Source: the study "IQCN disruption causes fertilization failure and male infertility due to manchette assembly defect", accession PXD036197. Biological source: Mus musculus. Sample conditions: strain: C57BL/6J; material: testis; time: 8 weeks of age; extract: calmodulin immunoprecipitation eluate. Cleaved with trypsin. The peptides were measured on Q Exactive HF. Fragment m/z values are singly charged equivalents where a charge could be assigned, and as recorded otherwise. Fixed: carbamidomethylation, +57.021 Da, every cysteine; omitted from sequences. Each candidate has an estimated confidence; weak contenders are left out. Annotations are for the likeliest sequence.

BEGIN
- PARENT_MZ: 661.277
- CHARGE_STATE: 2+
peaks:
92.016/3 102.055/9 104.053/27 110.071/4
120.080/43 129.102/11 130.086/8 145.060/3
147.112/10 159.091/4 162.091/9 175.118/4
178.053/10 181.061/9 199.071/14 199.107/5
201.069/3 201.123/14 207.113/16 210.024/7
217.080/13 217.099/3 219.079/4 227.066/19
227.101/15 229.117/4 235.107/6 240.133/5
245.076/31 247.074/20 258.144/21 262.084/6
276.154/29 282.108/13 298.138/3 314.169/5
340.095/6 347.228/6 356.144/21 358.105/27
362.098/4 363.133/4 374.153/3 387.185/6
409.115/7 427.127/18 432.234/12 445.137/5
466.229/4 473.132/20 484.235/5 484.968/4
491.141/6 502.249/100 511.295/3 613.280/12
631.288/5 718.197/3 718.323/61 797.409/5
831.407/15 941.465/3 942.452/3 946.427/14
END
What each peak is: 502.249 is y4, 718.323 is y6, 245.076 is b2, 276.154 is y2, 104.053 is Imm-M, 358.105 is b3-H2O, 258.144 is y2-H2O, 356.144 is EPE internal, 473.132 is b4-H2O, 247.074 is DM internal, 227.066 is b2-H2O, 831.407 is y7, 227.101 is EP internal, 201.123 is IS internal, 946.427 is y8, 217.080 is a2, 613.280 is y5-H2O, 129.102 is y1-H2O, 147.112 is y1, 102.055 is a1, 130.086 is y1-NH3, 387.185 is y3-H2O, 491.141 is b4, 484.235 is y4-H2O, 199.107 is EP-CO internal, 631.288 is y5, 219.079 is DM-CO internal, 229.117 is DI internal, 362.098 is DMD internal
Match: EDMDISEPEEK, probability 99%
PTMs: none | Elemental formula: C53H84N12O25S | Share of listed intensity explained: 68% | Bonds covered: 8 of 10 | Protein: Nuclear autoantigenic sperm protein (Nasp, Q99MD9) | Location: 183-193 | Measured neutral mass: 1320.539 Da | Residues the ladder does not order: E1-D2, P8-E9